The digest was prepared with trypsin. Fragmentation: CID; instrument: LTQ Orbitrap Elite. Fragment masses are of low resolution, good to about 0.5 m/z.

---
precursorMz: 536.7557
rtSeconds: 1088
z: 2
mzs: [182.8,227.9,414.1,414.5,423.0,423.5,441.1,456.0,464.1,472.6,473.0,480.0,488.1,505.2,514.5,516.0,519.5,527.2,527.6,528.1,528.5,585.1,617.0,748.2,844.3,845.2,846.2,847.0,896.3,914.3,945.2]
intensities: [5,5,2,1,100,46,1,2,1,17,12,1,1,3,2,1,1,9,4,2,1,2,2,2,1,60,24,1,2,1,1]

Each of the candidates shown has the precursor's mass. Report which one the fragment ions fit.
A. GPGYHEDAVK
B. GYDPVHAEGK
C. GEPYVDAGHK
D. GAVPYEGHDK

Candidate D. b and y ions matched to peaks: 2 for A, 1 for B, 2 for C and 10 for D.

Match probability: 99%
What each peak is: {"b3": 227.9, "y7-H2O++": 414.1, "y7++": 423.0, "y4": 456.0, "y8++": 472.6, "b5": 488.1, "parent-H2O++": 527.6, "y7": 845.2, "y7 iso1": 846.2}